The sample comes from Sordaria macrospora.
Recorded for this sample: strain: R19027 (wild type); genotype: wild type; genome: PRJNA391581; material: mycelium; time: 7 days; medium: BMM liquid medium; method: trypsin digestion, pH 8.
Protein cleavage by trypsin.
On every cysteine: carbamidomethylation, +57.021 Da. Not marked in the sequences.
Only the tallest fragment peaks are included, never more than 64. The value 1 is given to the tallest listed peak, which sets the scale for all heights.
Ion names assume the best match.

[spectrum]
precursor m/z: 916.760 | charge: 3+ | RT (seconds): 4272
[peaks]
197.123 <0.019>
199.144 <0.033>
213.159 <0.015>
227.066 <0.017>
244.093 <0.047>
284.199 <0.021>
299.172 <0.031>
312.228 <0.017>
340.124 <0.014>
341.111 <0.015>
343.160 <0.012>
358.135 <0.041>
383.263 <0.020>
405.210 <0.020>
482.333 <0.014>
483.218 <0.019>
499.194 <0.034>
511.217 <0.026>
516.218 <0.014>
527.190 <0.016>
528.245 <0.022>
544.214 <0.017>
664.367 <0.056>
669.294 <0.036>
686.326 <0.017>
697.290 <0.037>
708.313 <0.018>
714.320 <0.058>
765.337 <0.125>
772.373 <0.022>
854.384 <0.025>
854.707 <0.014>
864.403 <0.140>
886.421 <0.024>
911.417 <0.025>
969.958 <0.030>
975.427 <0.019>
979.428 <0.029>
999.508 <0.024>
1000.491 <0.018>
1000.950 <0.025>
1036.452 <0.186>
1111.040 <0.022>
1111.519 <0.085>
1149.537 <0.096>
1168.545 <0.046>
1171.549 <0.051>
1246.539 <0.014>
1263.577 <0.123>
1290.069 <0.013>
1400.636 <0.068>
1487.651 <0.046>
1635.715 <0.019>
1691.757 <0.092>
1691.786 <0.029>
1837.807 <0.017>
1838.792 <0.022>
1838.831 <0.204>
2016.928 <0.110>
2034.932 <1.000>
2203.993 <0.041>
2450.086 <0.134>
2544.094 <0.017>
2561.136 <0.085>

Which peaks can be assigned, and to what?
405.210 is y3 +TER; 708.313 is y6 +SSE; 765.337 is y7 +G; 864.403 is y8 +V; 979.428 is y9 +D; 1036.452 is y10 +G; 1149.537 is y11 +L; 1263.577 is y12 +N; 1400.636 is y13 +H; 1487.651 is y14 +S; 1691.757 is y16 +GF; 1838.831 is y17 +F; 2034.932 is y19 +PV; 2450.086 is y22 +DNW; 299.172 is b3 +AVQ; 528.245 is b5 +DN; 714.320 is b6 +W; 1246.539 is y12-NH3; 911.417 is y17-NH3++; 2016.928 is y19-H2O; 2203.993 is y20-NH3; 2561.136 is y23-NH3; 511.217 is b5-NH3; 697.290 is b6-NH3; 686.326 is a6; 244.093 is internal QD; 343.160 is internal VQD; 358.135 is internal QDN; 544.214 is internal QDNW

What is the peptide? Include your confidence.
1. AVQDNWPVFGFSHNLGDVGSSETER [99%]

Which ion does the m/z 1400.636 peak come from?
For m/z 1400.636, the assignment is y13: the last 13 residues (HNLGDVGSSETER), charge 1+.

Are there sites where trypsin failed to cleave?
No, none.

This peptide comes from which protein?
Glutaminase GtaA (SMACR_06286, A0A8S8ZZ04), residues 247 to 271.

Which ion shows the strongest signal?
The signal at m/z 2034.932 is annotated y19: the last 19 residues (PVFGFSHNLGDVGSSETER), charge 1+.